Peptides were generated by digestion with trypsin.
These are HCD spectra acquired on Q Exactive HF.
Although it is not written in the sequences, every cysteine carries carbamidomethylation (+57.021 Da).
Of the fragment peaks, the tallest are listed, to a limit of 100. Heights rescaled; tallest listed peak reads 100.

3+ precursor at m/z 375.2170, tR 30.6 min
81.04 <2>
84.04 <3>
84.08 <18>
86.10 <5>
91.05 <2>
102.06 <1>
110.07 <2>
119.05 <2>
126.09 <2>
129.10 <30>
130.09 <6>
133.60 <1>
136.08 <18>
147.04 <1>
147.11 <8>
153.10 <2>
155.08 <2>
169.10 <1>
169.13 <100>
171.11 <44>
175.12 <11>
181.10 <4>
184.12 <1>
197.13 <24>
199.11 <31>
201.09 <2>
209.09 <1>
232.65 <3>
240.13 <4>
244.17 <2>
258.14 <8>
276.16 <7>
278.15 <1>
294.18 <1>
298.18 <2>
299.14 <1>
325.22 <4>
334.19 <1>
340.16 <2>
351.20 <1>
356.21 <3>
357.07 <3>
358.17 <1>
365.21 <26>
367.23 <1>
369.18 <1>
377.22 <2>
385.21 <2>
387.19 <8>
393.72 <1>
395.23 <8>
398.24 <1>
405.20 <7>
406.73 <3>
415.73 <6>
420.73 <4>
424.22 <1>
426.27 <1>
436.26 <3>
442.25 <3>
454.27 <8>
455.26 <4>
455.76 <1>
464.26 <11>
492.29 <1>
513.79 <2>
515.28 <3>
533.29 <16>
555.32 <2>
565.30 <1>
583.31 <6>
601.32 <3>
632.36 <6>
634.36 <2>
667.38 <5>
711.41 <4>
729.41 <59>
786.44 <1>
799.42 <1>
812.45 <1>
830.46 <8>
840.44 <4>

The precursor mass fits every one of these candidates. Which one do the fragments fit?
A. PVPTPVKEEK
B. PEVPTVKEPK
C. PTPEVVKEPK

A

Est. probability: 99%
Ion assignments:
169.13 a2
729.41 y6
171.11 int. PT-CO
199.11 int. PT
129.10 y1-H2O
365.21 y6²⁺
197.13 b2
84.08 imm(K-NH3)
533.29 y4
464.26 y8²⁺
258.14 y2-H2O
830.46 y7
395.23 b4
387.19 y3-H2O
454.27 int. PVKE
147.11 y1
405.20 y3
276.16 y2
415.73 y7²⁺
583.31 int. PVKEE
130.09 y1-NH3
632.36 y5
325.22 int. PVK
711.41 y6-H2O
181.10 int. PT-H2O
515.28 y4-H2O
356.21 y6-H2O²⁺
84.04 imm(E-H2O)
406.73 y7-H2O²⁺
377.22 b4-H2O
513.79 y9²⁺
298.18 int. VPT
294.18 b3
492.29 b5
812.45 y7-H2O
426.27 int. TPVK
367.23 a4
102.06 imm(E)